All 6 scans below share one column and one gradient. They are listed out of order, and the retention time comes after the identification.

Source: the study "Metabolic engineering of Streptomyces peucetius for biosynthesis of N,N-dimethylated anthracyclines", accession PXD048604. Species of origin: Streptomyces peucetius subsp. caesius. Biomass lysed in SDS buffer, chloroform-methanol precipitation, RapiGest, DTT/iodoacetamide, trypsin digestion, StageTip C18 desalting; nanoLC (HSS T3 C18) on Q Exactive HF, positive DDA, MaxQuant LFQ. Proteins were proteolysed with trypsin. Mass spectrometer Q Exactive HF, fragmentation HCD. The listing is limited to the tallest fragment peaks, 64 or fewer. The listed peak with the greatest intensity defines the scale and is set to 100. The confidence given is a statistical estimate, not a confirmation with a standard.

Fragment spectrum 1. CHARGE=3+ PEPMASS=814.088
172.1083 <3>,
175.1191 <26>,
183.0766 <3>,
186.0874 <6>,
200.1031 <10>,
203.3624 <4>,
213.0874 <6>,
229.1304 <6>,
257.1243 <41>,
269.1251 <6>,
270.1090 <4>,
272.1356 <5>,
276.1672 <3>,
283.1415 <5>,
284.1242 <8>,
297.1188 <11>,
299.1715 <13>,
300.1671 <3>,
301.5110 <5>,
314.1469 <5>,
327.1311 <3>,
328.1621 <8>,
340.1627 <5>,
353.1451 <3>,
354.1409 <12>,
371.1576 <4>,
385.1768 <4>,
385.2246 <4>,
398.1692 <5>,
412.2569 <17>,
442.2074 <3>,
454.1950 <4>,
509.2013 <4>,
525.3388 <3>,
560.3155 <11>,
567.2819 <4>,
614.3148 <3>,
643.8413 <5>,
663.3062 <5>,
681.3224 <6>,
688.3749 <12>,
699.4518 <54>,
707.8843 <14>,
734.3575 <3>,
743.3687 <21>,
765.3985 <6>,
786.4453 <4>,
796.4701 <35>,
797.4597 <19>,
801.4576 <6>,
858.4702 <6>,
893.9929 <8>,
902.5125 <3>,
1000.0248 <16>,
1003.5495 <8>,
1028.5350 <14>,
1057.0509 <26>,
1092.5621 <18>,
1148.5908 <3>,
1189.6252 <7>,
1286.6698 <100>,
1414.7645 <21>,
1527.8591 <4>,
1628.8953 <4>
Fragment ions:
y1 +R	175.1191
y2 +T	276.1672
y5 +GQV	560.3155
y6 +Q	688.3749
y7 +I	801.4576
y8 +T	902.5125
y9 +T	1003.5495
y11 +GE	1189.6252
y12 +P	1286.6698
y12++	643.8413
y13 +K	1414.7645
y13++	707.8843
y14 +I	1527.8591
y15 +T	1628.8953
y16++ +S	858.4702
y17++ +A	893.9929
y19++ +PD	1000.0248
y20++ +G	1028.5350
y21++ +G	1057.0509
y22++ +A	1092.5621
b3 +GAQ	257.1243
b4 +A	328.1621
b5 +G	385.1768
b6 +G	442.2074
a3	229.1304
a4	300.1671
internal AQ-CO	172.1083
internal QG	186.0874
internal AQ	200.1031
internal PD	213.0874
internal GPD	270.1090
internal AGGP	283.1415
internal PDA	284.1242
internal IQG	299.1715
internal QGQ	314.1469
internal GGPD	327.1311
internal PDAS	371.1576
Proposed sequence: GAQAGGPDASTIKPGETTIQGQVTR
P(correct): 0.99
Recorded at 31.8 min

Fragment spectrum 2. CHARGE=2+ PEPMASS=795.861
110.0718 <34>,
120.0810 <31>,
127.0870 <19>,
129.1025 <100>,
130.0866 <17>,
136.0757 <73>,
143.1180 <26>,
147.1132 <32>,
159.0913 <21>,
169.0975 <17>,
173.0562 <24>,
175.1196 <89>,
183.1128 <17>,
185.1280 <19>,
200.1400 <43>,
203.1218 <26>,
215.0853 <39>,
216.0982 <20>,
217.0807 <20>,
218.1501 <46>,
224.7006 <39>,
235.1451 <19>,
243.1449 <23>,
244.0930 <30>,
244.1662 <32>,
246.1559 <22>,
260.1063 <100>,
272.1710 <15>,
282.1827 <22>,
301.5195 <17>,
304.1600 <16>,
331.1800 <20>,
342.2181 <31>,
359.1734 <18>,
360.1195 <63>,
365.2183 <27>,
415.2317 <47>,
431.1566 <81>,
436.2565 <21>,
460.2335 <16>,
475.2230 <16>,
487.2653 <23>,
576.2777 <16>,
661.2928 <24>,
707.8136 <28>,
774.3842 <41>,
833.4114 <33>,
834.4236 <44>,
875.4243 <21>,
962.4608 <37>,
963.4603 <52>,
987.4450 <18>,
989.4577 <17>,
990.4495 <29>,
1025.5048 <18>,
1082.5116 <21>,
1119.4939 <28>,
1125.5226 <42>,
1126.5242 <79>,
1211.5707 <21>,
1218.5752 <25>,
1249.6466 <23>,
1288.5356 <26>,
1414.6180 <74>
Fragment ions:
y1 +R	175.1196
y2 +E	304.1600
y5 +GHY	661.2928
y6 +I	774.3842
y10	1218.5752
b2 +DG	173.0562
b3 +A	244.0930
b10	987.4450
a3	216.0982
imm(H)	110.0718
imm(Y)	136.0757
Proposed sequence: DGAETDLDIGHYER
P(correct): 0.99
Recorded at 35.7 min

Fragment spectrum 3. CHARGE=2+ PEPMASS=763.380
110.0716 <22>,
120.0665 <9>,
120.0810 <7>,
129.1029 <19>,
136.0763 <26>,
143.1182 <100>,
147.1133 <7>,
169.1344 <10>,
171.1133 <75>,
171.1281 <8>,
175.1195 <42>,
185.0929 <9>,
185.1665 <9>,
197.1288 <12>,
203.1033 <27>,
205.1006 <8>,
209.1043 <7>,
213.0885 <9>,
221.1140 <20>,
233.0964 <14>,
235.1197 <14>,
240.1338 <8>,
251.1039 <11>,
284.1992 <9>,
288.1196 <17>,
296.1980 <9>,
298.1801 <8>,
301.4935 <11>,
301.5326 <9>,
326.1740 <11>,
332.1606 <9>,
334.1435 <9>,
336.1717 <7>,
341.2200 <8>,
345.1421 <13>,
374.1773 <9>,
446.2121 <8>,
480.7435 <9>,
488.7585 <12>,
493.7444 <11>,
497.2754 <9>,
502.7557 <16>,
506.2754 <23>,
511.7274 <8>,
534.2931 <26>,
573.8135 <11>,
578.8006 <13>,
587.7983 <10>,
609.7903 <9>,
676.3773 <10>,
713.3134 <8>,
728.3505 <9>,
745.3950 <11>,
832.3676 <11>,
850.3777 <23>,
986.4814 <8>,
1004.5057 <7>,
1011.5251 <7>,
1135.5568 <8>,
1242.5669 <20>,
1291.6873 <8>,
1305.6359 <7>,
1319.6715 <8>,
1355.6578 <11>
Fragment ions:
y1 +T	120.0665
y2 +T	221.1140
y7	850.3777
y11	1242.5669
y12 +L	1355.6578
b2 +AV	171.1133
b3 +L	284.1992
b4 +G	341.2200
b7 +PTH	676.3773
b10 +PHT	1011.5251
b10++	506.2754
b11++ +Y	587.7983
b12 +M	1305.6359
y2-H2O	203.1033
y3-H2O	334.1435
y7-H2O	832.3676
b10-H2O++	497.2754
b11-H2O++	578.8006
a2	143.1182
internal MT-CO	205.1006
internal MT	233.0964
internal HP	235.1197
imm(H)	110.0716
imm(Y)	136.0763
Proposed sequence: AVLGPTHPHTYMTT
P(correct): 0.99
Recorded at 31.2 min

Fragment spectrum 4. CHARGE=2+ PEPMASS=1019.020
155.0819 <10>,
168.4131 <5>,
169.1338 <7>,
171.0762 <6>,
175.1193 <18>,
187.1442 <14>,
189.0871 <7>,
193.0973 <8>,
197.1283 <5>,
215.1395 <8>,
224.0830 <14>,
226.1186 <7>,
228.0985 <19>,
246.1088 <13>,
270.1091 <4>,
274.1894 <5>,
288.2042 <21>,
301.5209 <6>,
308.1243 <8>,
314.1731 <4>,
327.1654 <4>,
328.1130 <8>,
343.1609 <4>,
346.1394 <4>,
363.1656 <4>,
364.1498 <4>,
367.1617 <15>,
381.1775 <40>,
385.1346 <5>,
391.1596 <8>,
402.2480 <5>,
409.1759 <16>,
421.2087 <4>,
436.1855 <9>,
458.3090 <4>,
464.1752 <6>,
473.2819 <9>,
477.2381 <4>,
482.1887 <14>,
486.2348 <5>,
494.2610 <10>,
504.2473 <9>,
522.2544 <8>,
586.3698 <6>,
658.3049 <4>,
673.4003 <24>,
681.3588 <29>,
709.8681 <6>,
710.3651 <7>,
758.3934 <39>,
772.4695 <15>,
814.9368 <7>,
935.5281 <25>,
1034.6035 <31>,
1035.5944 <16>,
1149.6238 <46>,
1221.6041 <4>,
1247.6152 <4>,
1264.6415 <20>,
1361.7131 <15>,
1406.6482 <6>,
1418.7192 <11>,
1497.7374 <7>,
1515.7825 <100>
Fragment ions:
y1 +R	175.1193
y2 +V	274.1894
y3 +Q	402.2480
y4 +A	473.2819
y5 +L	586.3698
y6 +S	673.4003
y7 +V	772.4695
y8 +Y	935.5281
y9 +V	1034.6035
y10 +D	1149.6238
y11 +N[+0.9840]	1264.6415
y12 +P	1361.7131
y12++	681.3588
y13 +G	1418.7192
y13++	709.8681
y14 +P	1515.7825
y14++	758.3934
y15++ +L	814.9368
b2 +TS	189.0871
b3 +G	246.1088
b4 +Y	409.1759
b5 +L	522.2544
y11-NH3	1247.6152
b2-H2O	171.0762
b3-H2O	228.0985
b4-H2O	391.1596
b5-H2O	504.2473
a4	381.1775
a5	494.2610
internal PG	155.0819
internal GPN[+0.9840]	270.1091
internal SGY	308.1243
internal PN[+0.9840]D	328.1130
internal PGPN[+0.9840]	367.1617
internal GPN[+0.9840]D	385.1346
internal SGYL	421.2087
internal DVYV	477.2381
internal PGPN[+0.9840]D	482.1887
y13++ M+1	710.3651
Proposed sequence: TSGYLPGPN[+0.9840]DVYVSLAQVR
P(correct): 0.99
Recorded at 56.3 min

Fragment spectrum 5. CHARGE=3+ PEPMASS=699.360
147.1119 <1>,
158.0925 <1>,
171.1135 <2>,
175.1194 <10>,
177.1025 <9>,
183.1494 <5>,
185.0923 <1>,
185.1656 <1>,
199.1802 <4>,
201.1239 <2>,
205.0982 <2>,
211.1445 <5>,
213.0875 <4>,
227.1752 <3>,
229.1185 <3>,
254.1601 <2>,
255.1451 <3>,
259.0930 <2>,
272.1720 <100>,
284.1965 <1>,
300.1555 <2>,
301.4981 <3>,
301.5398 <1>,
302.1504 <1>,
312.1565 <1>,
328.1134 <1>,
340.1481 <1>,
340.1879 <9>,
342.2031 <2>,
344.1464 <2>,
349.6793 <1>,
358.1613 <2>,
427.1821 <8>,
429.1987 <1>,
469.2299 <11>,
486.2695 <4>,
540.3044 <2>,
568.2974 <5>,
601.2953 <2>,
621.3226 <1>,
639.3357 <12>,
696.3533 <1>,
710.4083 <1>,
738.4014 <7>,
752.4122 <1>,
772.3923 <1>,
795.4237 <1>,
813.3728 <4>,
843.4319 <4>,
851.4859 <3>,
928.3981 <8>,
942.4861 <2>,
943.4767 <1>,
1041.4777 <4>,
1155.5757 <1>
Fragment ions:
y1 +R	175.1194
y2 +P	272.1720
y4 +VD	486.2695
y5 +D	601.2953
y6++ +P	349.6793
y7 +D	813.3728
y8 +D	928.3981
y9 +L	1041.4777
b2 +GF	205.0982
b3 +P	302.1504
b7	772.3923
b8 +A	843.4319
b9 +V	942.4861
y1-NH3	158.0925
y2-H2O	254.1601
y2-NH3	255.1451
a2	177.1025
internal VA	171.1135
internal PL-CO	183.1494
internal DP-CO	185.0923
internal LL-CO	199.1802
internal EV-CO	201.1239
internal PL	211.1445
internal DP	213.0875
internal LL	227.1752
internal EV	229.1185
internal EE	259.0930
internal AVL	284.1965
internal EVA	300.1555
internal PDV	312.1565
internal DDP	328.1134
internal EEV-H2O	340.1481
internal PLE	340.1879
internal LLD	342.2031
internal LDD	344.1464
internal EEV	358.1613
internal DPDV	427.1821
internal EEVA	429.1987
internal PLEE	469.2299
internal PLEEV	568.2974
internal PLEEVA	639.3357
Proposed sequence: GFPLEEVAVLLDDPDVDPR
P(correct): 0.99
Recorded at 67.6 min

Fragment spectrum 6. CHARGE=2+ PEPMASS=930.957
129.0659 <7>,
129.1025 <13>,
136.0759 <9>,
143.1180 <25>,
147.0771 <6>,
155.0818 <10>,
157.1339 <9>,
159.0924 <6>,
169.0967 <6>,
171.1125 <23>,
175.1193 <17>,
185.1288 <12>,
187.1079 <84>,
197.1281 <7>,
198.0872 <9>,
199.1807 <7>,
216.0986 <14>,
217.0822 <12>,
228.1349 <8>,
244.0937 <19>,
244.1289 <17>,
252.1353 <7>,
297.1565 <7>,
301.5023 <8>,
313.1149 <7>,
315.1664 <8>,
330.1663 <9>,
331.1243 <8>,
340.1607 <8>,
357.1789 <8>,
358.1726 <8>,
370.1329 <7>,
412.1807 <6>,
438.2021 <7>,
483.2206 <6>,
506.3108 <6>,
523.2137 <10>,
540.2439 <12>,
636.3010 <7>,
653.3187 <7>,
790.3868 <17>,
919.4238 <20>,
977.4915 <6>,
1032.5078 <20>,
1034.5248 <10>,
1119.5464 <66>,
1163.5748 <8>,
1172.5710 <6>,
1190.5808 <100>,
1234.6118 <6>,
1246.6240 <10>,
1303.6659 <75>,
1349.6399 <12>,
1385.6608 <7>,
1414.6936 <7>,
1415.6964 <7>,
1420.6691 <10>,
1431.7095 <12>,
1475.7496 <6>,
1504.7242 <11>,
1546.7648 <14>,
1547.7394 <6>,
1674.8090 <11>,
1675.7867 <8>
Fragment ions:
y2 +PA	187.1079
y3 +G	244.1289
y5 +GG	358.1726
y8 +REF	790.3868
y9 +E	919.4238
y10 +L	1032.5078
y11 +S	1119.5464
y12 +A	1190.5808
y13 +I	1303.6659
y14 +Q	1431.7095
y15 +N[+0.9840]	1546.7648
b2 +GL	171.1125
b3 +G	228.1349
b4 +S	315.1664
b17	1674.8090
y2-H2O	169.0967
y12-H2O	1172.5710
y14-NH3	1414.6936
b4-H2O	297.1565
b5-H2O	412.1807
b6-H2O	540.2439
b7-H2O	653.3187
a2	143.1180
internal GP	155.0818
internal IA-CO	157.1339
internal IA	185.1288
internal N[+0.9840]Q-CO	216.0986
internal N[+0.9840]Q	244.0937
internal SN[+0.9840]Q-H2O	313.1149
internal SLE	330.1663
internal SN[+0.9840]Q	331.1243
internal N[+0.9840]QI	357.1789
y14-NH3 M+1	1415.6964
Proposed sequence: GLGSN[+0.9840]QIASLEREFGGGPA
P(correct): 0.98
Recorded at 59.1 min